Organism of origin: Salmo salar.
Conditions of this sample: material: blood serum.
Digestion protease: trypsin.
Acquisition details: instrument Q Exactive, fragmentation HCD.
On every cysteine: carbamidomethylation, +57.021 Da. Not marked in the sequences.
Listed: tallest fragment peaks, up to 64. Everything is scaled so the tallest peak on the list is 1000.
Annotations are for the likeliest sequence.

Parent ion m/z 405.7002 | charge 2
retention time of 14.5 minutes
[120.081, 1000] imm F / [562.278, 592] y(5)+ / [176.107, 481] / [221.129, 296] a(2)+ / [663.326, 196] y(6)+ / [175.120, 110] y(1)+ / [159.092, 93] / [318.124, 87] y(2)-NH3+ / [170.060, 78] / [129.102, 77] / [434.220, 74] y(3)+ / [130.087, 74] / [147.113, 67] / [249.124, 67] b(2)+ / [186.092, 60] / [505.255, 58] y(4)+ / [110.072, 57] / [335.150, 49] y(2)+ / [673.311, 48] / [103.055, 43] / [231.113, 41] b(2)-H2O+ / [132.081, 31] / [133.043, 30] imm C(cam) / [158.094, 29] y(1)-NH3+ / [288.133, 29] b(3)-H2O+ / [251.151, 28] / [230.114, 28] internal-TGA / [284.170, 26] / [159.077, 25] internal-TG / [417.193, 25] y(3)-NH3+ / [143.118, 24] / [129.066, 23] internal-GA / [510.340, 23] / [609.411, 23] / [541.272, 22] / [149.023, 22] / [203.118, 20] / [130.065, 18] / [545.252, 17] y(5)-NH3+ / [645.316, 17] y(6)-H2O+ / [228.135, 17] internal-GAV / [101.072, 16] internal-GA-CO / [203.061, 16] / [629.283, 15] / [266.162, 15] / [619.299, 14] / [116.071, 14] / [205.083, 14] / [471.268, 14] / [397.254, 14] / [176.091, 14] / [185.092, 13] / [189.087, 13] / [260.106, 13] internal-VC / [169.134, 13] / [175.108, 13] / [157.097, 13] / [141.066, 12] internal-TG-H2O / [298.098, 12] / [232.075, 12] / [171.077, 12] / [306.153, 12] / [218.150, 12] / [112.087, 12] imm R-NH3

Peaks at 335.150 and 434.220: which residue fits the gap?
Gap 99.070: valine (V), residue mass 99.068.

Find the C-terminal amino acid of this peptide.
R = arginine.

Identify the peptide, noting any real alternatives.
- FTGAVCR | almost certain, 99%

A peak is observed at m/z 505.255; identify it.
At m/z 505.255 the ion is y(4)+, which denotes the last 4 residues (AVCR), charge 1+.

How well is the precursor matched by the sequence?
The theoretical value, m/z 405.7000, yields a relative error of +0.5 ppm.

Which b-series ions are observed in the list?
b2.

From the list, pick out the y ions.
y1, y2, y3, y4, y5 and y6.